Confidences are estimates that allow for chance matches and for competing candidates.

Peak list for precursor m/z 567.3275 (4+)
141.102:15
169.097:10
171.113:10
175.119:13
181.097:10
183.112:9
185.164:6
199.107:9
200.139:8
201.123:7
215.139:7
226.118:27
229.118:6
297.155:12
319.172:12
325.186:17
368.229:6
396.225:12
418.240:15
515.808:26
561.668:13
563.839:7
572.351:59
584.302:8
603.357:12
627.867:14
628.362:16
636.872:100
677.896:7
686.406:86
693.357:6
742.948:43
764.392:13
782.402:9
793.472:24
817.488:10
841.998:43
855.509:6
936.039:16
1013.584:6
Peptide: APQVSTPTLVEIGRTLGKVGSR, probability 99%
Mods: none | Molecular formula: C98H172N30O31 | Calculated mass: 2265.2805 Da | Error: +0.2 ppm | Intensity explained: 95% | Backbone bonds with an ion: 15 of 21 | From protein: Albumin (ALB, P35747) | Taxon: Equus caballus | Residues the ladder does not order: A1-P2, S5-T6, G13-R14, T15-L16, G17-K18, G20-S21
Annotation:
m/z 175.12: y1 +R
m/z 319.17: y3 +GS
m/z 418.24: y4 +V
m/z 603.36: y6 +GK
m/z 817.49: y8 +TL
m/z 515.81: y10^2 +GR
m/z 572.35: y11^2 +I
m/z 636.87: y12^2 +E
m/z 686.41: y13^2 +V
m/z 742.95: y14^2 +L
m/z 793.47: y15^2 +T
m/z 842.00: y16^2 +P
m/z 561.67: y16^3
m/z 936.04: y18^2 +ST
m/z 169.10: b2 +AP
m/z 297.16: b3 +Q
m/z 396.23: b4 +V
m/z 584.30: b6 +ST
m/z 782.40: b8 +PT
m/z 1013.58: y10-NH3
m/z 563.84: y11-NH3^2
m/z 627.87: y12-H2O^2
m/z 628.36: y12-NH3^2
m/z 677.90: y13-NH3^2
m/z 764.39: b8-H2O
m/z 141.10: a2
m/z 368.23: a4
m/z 171.11: int IG
m/z 181.10: int TP-H2O
m/z 199.11: int TP
m/z 201.12: int VE-CO
m/z 215.14: int TL
m/z 226.12: int PQ
m/z 229.12: int VE
m/z 325.19: int PQV

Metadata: The biological material was derived from Equus caballus. Proteins were cut into peptides with trypsin. Tandem mass spectra were obtained by HCD.